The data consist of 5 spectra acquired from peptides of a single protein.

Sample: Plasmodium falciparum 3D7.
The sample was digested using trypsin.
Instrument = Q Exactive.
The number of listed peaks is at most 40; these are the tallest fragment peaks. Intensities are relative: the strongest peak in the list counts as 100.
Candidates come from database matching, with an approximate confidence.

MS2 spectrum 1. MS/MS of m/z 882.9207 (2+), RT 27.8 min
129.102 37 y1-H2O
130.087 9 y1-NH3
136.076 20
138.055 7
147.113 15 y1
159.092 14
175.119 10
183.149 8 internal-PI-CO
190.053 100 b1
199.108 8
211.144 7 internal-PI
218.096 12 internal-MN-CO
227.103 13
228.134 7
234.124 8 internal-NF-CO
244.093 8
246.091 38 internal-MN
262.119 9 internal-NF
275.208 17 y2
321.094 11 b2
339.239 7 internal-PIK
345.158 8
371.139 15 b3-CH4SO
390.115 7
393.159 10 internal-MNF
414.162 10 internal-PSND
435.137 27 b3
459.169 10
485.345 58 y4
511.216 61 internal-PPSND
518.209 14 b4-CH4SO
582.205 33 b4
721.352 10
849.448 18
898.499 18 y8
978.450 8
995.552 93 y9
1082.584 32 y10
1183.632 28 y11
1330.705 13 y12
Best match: [Acetyl]-M[Oxidation]MNFTSPPSNDPIKK
Match confidence: high
Runners-up: [Acetyl]-MM[Oxidation]NFTSPPSNDPIKK [very low]

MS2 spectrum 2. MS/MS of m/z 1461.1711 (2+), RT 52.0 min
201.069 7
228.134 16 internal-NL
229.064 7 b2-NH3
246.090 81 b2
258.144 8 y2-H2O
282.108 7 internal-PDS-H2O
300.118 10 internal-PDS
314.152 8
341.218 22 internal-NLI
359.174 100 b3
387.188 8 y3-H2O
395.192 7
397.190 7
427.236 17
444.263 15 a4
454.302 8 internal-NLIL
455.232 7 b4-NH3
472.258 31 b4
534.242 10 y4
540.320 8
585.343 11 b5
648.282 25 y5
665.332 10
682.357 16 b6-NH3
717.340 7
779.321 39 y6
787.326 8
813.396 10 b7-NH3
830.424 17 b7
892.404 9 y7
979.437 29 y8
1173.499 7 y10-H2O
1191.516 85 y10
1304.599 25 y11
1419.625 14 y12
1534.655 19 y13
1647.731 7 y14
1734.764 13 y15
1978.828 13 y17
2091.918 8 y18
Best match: MNLILNMIDESIDDLPDSIMNEEEK
Match confidence: very high

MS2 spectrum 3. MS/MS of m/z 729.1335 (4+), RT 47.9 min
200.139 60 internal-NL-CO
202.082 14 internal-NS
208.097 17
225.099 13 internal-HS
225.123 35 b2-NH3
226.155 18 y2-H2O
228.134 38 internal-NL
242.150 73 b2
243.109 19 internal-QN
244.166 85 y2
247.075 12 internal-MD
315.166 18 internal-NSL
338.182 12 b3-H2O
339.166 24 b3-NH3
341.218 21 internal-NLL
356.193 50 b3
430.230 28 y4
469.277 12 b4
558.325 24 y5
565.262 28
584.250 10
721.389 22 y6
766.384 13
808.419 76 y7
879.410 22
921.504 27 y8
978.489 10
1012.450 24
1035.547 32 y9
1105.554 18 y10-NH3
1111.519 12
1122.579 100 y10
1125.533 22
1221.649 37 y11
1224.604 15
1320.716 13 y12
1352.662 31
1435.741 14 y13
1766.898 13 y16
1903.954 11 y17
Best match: IQNLLNNSLHSIMDVVSNLSYKGEPK
Match confidence: very high

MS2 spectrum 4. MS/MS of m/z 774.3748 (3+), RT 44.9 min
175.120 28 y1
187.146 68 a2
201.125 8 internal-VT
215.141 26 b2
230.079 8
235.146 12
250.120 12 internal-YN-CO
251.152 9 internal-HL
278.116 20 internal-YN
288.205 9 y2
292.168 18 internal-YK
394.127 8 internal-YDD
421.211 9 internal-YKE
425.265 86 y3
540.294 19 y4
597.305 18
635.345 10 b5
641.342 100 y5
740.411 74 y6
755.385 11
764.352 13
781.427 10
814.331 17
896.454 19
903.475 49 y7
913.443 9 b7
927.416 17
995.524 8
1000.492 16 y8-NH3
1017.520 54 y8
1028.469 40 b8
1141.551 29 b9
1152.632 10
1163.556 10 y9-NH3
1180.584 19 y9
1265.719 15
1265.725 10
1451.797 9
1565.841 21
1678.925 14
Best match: TLYKEYDDLYNYVTDHLR
Match confidence: very high

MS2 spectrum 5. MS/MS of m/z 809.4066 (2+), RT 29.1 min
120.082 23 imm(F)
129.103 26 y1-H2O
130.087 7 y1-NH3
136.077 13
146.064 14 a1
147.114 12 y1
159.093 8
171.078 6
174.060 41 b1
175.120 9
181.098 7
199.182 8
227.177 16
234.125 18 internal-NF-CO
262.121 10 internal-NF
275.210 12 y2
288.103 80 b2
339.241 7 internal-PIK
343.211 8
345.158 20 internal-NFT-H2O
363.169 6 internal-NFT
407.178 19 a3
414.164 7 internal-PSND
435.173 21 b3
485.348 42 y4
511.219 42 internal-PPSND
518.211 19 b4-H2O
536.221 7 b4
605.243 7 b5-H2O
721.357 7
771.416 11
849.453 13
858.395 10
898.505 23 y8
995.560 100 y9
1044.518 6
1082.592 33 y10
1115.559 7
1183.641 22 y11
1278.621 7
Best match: [Acetyl]-MNFTSPPSNDPIKK
Match confidence: high

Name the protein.
Mediator of RNA polymerase II transcription subunit 21, putative (PF3D7_1126400, Q8IIA0).

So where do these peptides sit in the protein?
MMNFTSPPSNDPIKK (1-15), MNFTSPPSNDPIKK (2-15), IQNLLNNSLHSIMDVVSNLSYKGEPK (16-41), MNLILNMIDESIDDLPDSIMNEEEK (113-137), TLYKEYDDLYNYVTDHLR (157-174).

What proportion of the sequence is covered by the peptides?
Out of 181 residues, 84; that is 46%.